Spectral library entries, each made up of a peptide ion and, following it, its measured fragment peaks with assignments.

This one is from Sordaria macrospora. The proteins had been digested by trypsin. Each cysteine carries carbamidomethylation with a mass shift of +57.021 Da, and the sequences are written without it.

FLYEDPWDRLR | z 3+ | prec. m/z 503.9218
120.081 64 immonium F
129.102 2
136.076 14 immonium Y
147.113 1
175.119 6 y1
221.129 1
223.157 1
226.119 2
233.165 36 a2
249.160 2
261.160 8 b2
265.118 5 int YE-CO
288.202 2 y2
293.113 3 int YE
294.182 2
357.213 2
399.166 5 int DPW
407.265 1
408.140 4 int YED
413.725 2
422.237 36
427.280 1 y3-NH3
442.279 2
444.304 12 y3
447.783 4
459.261 1
479.750 2
486.273 2
535.266 2
542.305 3 y4-NH3
543.771 2 y8^2
544.271 4
555.271 2 int PWDR
555.364 1
559.327 1 y4
625.301 16 y9^2
625.802 47
669.449 3
681.847 3 y10^2
682.346 13
686.375 2
704.436 2
705.437 2
728.390 3 y5-NH3
782.426 1
797.505 2
825.439 15 y6-NH3
842.458 100 y6
940.463 3 y7-NH3
957.489 8 y7
1069.507 2 y8-NH3
Conf.: 99%

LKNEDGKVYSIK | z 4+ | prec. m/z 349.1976
102.055 3 immonium E
126.431 1
126.453 3
127.500 2
129.102 100 y1-H2O
130.086 29 y1-NH3
136.076 31 immonium Y
147.113 36 y1
149.023 2
153.103 1
173.128 6
186.123 9 int GK
191.295 1
208.107 2
216.099 4 int NE-CO
226.119 3
242.185 6 b2
243.144 3 int KN
244.092 4 int NE
251.102 3 int YS
260.197 9 y2
267.179 2
283.138 2
301.790 6
302.905 2
332.160 2
344.190 3
346.173 2
347.228 24 y3
355.161 2
356.229 2 b3
359.120 3 int NED
388.065 2
394.170 2
397.743 12 y7^2
403.871 2
423.927 2
470.187 4
487.214 9 int KNED
510.292 34 y4
591.355 2 y5-H2O
609.359 38 y5
672.331 4
Conf.: 99%

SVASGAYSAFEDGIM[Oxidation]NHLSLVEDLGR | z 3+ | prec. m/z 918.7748
198.082 9
216.098 12 int ASG
232.141 7 y2
258.145 17 b3
259.142 6
285.120 5
287.135 12 int ASGA
345.224 36 y3
356.155 9
366.177 11
384.188 15 b5-H2O
427.235 6
437.215 5
450.200 5
455.225 18 b6-H2O
460.254 11 y4
473.234 5 b6
589.298 18 y5
618.289 5 b7-H2O
688.363 17 y6
785.409 8 y14^2
801.451 12 y7
888.481 47 y8
980.980 6 y17^2
1001.563 24 y9
1060.015 5 y19^2
1133.536 7
1138.619 14 y10
1142.056 16
1142.544 35
1143.017 7
1178.060 10
1206.090 6
1206.574 17
1218.090 8
1218.573 7
1219.557 5
1249.576 7
1250.096 19
1252.670 9 y11
1253.637 18
1254.677 5
1285.602 19
1335.704 14 y12-CH4SO
1399.697 16 y12
1505.802 6 y14-CH4SO
1506.805 8 y14-CH4SO 13C
1506.829 5
1525.761 5
1570.804 44
1685.834 23
1749.866 8
1813.875 14 y16
1897.948 21
1961.944 68
1968.991 19
2014.939 6 y18-NH3
2032.980 52
2056.014 43
2102.008 14 y19-NH3
2120.018 100
2219.081 31
2290.087 9
2347.119 17
Conf.: 99%